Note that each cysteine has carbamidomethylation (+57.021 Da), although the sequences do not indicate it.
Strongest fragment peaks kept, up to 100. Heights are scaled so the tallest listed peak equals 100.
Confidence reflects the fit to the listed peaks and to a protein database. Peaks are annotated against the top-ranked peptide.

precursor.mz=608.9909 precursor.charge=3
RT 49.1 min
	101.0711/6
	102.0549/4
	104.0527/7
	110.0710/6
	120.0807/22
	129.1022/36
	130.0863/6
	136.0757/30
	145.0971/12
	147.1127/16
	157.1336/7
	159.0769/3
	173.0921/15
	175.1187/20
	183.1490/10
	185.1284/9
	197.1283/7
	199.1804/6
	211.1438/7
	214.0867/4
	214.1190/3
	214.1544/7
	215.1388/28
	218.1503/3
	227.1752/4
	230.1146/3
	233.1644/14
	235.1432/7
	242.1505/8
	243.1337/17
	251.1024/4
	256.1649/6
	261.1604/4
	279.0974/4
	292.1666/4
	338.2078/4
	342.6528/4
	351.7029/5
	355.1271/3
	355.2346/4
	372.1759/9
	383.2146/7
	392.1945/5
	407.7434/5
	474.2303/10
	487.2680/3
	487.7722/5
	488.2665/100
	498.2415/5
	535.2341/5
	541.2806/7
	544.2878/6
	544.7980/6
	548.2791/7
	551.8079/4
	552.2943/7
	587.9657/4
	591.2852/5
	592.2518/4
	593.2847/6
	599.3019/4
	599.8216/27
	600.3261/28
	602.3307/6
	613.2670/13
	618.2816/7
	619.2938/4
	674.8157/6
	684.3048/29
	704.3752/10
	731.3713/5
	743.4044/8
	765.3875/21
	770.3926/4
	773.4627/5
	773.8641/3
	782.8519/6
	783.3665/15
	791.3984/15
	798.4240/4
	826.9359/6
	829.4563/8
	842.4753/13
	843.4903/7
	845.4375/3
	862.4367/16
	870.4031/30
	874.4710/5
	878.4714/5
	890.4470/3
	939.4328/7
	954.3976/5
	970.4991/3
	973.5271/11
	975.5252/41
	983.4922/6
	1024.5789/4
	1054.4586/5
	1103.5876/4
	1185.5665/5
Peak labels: 175.1187 is y1 +R, 383.2146 is y3 +AH, 498.2415 is y4 +D, 613.2670 is y5 +D, 684.3048 is y6 +A, 342.6528 is y6++, 783.3665 is y7 +V, 392.1945 is y7++, 870.4031 is y8 +S, 983.4922 is y9 +L, 770.3926 is y14++, 826.9359 is y15++ +L, 173.0921 is b2 +TA, 743.4044 is b7, 842.4753 is b8 +V, 1024.5789 is b10-H2O, 145.0971 is a2, 110.0710 is Imm-H
Candidate: TALTNKNVLSVADDAHR (99%)
Monoisotopic mass: 1823.9490 Da
Error: +1.0 ppm
Share of listed intensity explained: 21%

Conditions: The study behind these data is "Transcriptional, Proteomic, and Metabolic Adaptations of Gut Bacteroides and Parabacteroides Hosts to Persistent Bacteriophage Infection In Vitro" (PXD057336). Digestion enzyme: trypsin. Spectra from Orbitrap Exploris 480, fragmentation method HCD.